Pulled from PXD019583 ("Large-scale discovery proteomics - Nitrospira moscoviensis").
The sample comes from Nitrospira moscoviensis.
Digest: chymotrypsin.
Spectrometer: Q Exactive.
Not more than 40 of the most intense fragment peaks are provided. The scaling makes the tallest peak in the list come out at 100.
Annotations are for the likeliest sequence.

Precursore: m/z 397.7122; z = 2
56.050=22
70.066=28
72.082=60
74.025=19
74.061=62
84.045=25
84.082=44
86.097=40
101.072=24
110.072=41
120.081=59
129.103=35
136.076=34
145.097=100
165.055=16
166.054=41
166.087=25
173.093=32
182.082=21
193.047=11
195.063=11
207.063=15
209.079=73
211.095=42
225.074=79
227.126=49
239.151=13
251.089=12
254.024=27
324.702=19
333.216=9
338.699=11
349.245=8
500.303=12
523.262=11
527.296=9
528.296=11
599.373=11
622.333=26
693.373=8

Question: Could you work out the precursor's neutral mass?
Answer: 793.410 Da, where the mass equals 2 times (m/z − 1.00728).

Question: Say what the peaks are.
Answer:
a2	145.10
a1	74.06
immonium V	72.08
immonium Y	136.08
b2	173.09
y5	622.33
y1	182.08
y4	523.26
y6	693.37

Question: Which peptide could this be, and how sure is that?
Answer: TAVRNAY (99%)

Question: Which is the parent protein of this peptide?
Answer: Putative VacJ-like lipoprotein (NITMOv2_4549, A0A0K2GJ00), residues 283 to 289.

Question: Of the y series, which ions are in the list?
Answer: y1, y4, y5 and y6.